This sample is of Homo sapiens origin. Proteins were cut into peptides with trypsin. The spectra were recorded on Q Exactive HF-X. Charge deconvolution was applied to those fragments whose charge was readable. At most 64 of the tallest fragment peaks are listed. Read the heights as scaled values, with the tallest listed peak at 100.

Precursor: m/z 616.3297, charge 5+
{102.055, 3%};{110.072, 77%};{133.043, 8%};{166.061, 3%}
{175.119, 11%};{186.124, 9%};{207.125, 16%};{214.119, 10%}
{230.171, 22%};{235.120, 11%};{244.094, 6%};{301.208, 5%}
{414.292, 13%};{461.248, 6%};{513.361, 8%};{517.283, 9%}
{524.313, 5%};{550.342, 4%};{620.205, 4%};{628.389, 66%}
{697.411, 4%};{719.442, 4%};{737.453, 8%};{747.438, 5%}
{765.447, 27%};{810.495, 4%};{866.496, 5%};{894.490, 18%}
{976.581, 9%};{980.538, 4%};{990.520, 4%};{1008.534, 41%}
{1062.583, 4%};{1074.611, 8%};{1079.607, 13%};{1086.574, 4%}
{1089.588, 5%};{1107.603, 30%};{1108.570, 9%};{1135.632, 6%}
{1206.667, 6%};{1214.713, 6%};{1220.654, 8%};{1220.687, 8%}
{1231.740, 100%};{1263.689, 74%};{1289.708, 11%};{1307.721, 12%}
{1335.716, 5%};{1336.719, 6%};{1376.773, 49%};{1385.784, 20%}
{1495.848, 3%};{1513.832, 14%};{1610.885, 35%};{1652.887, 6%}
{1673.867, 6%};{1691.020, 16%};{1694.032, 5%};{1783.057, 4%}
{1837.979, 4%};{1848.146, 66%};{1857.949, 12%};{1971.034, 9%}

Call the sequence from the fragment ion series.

The neutral mass calculated from the precursor m/z 616.3297 and charge 5+ is 3076.612 Da.

The y series is read from the C-terminus and starts from water plus a proton (19.018):
y1 175.119: +156.101 = R
y(n) 461.248: +286.129 = residues not identified by this step
y(n) 1135.632: +674.384 = residues not identified by this step
y(n) 1206.667: +71.035 = A
y(n) 1263.689: +57.022 = G
y(n) 1376.773: +113.084 = L/I
y(n) 1513.832: +137.059 = H
y(n) 1610.885: +97.053 = P
y(n) 1857.949: +247.064 = tentatively C(+57.02) + S, order unknown
y(n) 1971.034: +113.085 = L/I
Spacing between the final y ion and MH+: 1106.59 = residues not identified by this step

b ions read from the N-terminal end; the starting point is a proton (1.007):
b1 301.208: +300.201 = A with the terminal +229.16
b2 414.292: +113.084 = L/I
b3 513.361: +99.069 = V
b4 628.389: +115.028 = D
b5 765.447: +137.058 = H
b6 894.490: +129.043 = E
b7 1008.534: +114.044 = N
b8 1107.603: +99.069 = V
b9 1220.687: +113.084 = L/I
b10 1307.721: +87.034 = S

Given the precursor mass, the b ion at 1307.721 and the y ion at 1610.885 break bonds that are 160.02 apart: C(+57.02)

That gives (tmt)-ALVDHENVLSC(cam)PHLGA[674.384][286.129]R; these steps do not settle the rest. Any L could be I.

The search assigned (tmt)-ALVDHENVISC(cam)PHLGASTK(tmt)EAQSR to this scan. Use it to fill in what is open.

STK(tmt)E accounts for the 674.384 gap (calc. 674.380).
AQS accounts for the 286.129 gap (calc. 286.128).
Whole peptide: calculated 3076.613 Da, measured 3076.612.

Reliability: 99%
What each peak is: [(102.06, "imm E"), (110.07, "imm H"), (133.04, "imm C(cam)"), (175.12, "y1"), (186.12, "NV-CO internal"), (207.13, "PH-CO internal"), (214.12, "NV internal"), (230.17, "whole tag"), (235.12, "PH internal"), (244.09, "EN internal"), (301.21, "b1"), (414.29, "b2"), (461.25, "y4"), (513.36, "b3"), (628.39, "b4"), (737.45, "a5"), (747.44, "b5-H2O"), (765.45, "b5"), (866.50, "a6"), (894.49, "b6"), (980.54, "a7"), (990.52, "b7-H2O"), (1008.53, "b7"), (1079.61, "a8"), (1089.59, "b8-H2O"), (1107.60, "b8"), (1135.63, "y8"), (1206.67, "y9"), (1220.69, "b9"), (1263.69, "y10"), (1289.71, "b10-H2O"), (1307.72, "b10"), (1335.72, "b21-H2O++"), (1376.77, "y11"), (1513.83, "y12"), (1610.89, "y13"), (1857.95, "y15"), (1971.03, "y16")]